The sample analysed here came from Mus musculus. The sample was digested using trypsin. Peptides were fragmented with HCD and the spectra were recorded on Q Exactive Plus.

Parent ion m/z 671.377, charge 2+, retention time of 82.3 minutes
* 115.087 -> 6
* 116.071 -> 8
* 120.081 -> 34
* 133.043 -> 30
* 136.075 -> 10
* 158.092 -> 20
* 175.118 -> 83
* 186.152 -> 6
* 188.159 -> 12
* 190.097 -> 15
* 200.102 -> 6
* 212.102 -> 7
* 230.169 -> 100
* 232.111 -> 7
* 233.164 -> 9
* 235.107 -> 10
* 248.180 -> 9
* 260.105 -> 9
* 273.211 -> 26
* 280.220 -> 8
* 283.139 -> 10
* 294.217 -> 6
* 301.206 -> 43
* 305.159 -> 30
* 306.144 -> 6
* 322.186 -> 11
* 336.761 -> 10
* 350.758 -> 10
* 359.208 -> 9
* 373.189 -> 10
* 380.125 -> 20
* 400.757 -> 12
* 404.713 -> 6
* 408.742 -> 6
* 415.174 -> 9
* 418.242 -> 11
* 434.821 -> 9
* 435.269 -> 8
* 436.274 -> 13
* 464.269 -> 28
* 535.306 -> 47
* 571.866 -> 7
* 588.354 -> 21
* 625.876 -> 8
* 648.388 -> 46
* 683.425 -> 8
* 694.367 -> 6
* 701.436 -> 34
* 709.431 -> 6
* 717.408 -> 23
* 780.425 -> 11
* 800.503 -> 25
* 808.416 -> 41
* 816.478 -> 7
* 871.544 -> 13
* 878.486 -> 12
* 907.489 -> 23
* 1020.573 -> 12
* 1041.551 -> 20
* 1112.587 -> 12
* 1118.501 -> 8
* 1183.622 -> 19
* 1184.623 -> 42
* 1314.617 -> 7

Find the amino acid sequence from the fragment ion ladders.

The 2+ precursor ion, m/z 671.377, has neutral mass 1340.739 Da.

y-ion ladder, read starting at the C-terminus, from H2O plus a proton (19.018):
y1 175.118: +156.100 = R
y2 322.186: +147.068 = F
y3 435.269: +113.083 = L/I
y5 694.367: +259.098 = possibly C(+57.02) + V, or M + Q (order not shown)
y7 878.486: +184.119 = possibly A + L/I (order not shown)
y8 1041.551: +163.065 = Y
Last y ion to whole peptide (MH+): 300.20 = A with the terminal +229.16

With a proton (1.007) as the starting point, the b ladder from the N-terminus reads:
b1 301.206: +300.199 = A with the terminal +229.16
b2 464.269: +163.063 = Y
b3 535.306: +71.037 = A
b4 648.388: +113.082 = L/I
b5 808.416: +160.028 = C(+57.02)
b6 907.489: +99.073 = V
b7 1020.573: +113.084 = L/I
Remainder from the last b ion to MH+ minus water: 303.16 = possibly F + R (order not shown)

The matched sequence, [TMT6plex]-AYALC[Carbamidomethyl]VLFR, has a theoretical mass of 1340.748 Da. The masses do not tell L from I, so that choice is not read from the ladders.

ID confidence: 0.99
Peak annotations: imm. F at 120.08 | imm. C(cam) at 133.04 | imm. Y at 136.08 | y1-NH3 at 158.09 | y1 at 175.12 | tag ion at 230.17 | internal C[Carbamidomethyl]V-CO at 232.11 | internal YA at 235.11 | internal C[Carbamidomethyl]V at 260.11 | a1 at 273.21 | b1 at 301.21 | y2-NH3 at 305.16 | y2 at 322.19 | internal LC[Carbamidomethyl]V at 373.19 | y3-NH3 at 418.24 | y3 at 435.27 | a2 at 436.27 | b2 at 464.27 | b3 at 535.31 | b4 at 648.39 | y5 at 694.37 | a5 at 780.43 | b5 at 808.42 | y7 at 878.49 | b6 at 907.49 | b7 at 1020.57 | y8 at 1041.55